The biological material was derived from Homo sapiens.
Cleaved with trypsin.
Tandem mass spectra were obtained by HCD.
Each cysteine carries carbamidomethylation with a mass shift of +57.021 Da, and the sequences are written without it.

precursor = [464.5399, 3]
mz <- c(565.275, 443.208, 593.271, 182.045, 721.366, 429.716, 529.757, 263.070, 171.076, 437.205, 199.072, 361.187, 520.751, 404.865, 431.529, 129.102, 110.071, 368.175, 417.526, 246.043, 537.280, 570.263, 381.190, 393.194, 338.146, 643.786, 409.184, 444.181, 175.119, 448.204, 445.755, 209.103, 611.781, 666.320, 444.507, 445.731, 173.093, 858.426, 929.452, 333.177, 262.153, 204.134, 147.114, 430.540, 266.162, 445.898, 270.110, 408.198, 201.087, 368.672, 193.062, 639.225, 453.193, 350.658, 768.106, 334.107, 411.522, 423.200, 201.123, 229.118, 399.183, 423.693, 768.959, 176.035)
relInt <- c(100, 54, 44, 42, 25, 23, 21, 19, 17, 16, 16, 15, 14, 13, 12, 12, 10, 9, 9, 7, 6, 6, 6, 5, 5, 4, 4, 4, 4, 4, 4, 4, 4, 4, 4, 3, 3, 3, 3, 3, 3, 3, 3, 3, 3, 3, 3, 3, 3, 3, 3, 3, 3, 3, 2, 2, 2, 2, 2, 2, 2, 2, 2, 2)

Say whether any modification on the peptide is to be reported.
Yes. Present: oxidation on M2.

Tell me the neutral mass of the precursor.
1390.598 Da, calculated as (m/z − 1.00728) × 3.

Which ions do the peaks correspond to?
m/z 110.071: H immonium
m/z 173.093: internal AE-CO
m/z 175.119: y(1)
m/z 199.072: b(2)-CH4SO
m/z 201.087: internal AE
m/z 209.103: internal AH
m/z 262.153: y(2)
m/z 263.070: b(2)
m/z 266.162: internal HK
m/z 270.110: b(3)-CH4SO
m/z 334.107: b(3)
m/z 338.146: internal EAH
m/z 361.187: y(6)^2
m/z 393.194: y(3)
m/z 409.184: internal AEAH
m/z 429.716: y(7)^2
m/z 443.208: p-CH4SO^3
m/z 520.751: y(9)-H2O^2
m/z 529.757: y(9)^2
m/z 565.275: y(10)^2
m/z 593.271: y(5)
m/z 721.366: y(6)
m/z 858.426: y(7)

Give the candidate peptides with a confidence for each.
#1 DM[Oxidation]AEAHKEAMSR, very strong, 99%

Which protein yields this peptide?
26S proteasome non-ATPase regulatory subunit 9 (PSMD9, O00233), residues 111 to 122.

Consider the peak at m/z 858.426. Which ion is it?
The identity of the m/z 858.426 peak is y(7): the last 7 residues (HKEAMSR), charge 1+.

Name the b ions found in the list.
b2 and b3.